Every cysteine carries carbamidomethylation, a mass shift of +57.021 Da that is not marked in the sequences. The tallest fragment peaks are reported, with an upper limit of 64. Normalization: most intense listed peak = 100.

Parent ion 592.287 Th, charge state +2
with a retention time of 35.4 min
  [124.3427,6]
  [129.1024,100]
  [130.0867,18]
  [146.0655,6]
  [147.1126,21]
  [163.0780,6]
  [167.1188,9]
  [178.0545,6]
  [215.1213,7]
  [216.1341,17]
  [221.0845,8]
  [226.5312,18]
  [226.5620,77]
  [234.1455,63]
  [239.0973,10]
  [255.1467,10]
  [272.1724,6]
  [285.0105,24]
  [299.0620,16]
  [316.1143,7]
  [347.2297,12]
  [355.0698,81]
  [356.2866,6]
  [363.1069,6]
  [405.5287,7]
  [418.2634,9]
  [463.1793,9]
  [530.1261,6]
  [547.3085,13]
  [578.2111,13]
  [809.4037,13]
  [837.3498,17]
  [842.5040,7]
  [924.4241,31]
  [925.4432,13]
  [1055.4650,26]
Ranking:
  KMDFDEAISK: confident, 99%
Mods: none
Chemical formula: C51H82N12O18S
Monoisotopic mass: 1182.5591 Da
Intensity explained: 50%
Cleavages seen: 8 of 9
Protein match: Phosphoglucomutase (SAMN02745226_01092, A0A1M7SMK2)
Organism: Fervidobacterium gondwanense
Residues the ladder does not order: F4-D5
Fragment matches: y(1)-18 (129.1024); y(1)-17 (130.0867); y(1) (147.1126); y(2)-18 (216.1341); y(2) (234.1455); internal DEA (316.1143); y(3) (347.2297); y(4) (418.2634); internal FDEA (463.1793); y(5) (547.3085); y(7) (809.4037); b(7) (837.3498); y(8) (924.4241); y(9) (1055.4650)

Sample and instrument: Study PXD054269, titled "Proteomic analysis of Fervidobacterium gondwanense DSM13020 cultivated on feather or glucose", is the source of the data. The sample is from Fervidobacterium gondwanense DSM 13020. Conditions of this sample: strain: DSM 13020; genome: CP126501. The proteins were cleaved with trypsin. Recorded on Orbitrap Exploris 480.